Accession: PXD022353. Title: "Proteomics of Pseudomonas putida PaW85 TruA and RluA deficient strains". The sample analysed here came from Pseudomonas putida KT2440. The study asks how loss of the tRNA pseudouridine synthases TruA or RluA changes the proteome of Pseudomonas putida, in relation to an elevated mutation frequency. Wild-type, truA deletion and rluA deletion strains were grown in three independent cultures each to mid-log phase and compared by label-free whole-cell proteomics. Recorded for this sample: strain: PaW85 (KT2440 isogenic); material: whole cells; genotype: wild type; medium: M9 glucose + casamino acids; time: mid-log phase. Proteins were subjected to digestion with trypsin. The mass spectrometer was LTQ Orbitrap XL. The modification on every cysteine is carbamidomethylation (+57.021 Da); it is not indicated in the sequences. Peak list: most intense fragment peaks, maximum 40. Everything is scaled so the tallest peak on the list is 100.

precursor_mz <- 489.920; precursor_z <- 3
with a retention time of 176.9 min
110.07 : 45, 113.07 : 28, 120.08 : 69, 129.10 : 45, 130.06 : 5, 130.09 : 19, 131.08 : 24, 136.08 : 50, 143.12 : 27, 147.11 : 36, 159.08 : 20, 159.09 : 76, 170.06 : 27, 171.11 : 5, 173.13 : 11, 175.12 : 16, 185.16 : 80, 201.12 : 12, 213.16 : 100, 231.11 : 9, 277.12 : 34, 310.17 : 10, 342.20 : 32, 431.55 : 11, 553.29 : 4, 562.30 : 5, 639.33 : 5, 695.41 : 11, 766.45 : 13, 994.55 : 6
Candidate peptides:
#1 GTWEDLASKYGLK | confident
Formula: C67H102N16O21
Calculated monoisotopic mass: 1466.7405 Da
Matched intensity: 37%
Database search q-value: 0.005
Observed mass: 1466.738 Da
Stretches of unproven order: G1-T2, D5-L6, S8-L12
Ion assignments: 159.09 -> immonium W, 136.08 -> immonium Y, 129.10 -> y1-H2O, 147.11 -> y1, 131.08 -> a2, 159.08 -> b2, 130.09 -> y1-NH3, 766.45 -> y7, 695.41 -> y6, 994.55 -> y9, 562.30 -> y10^2, 553.29 -> y10-H2O^2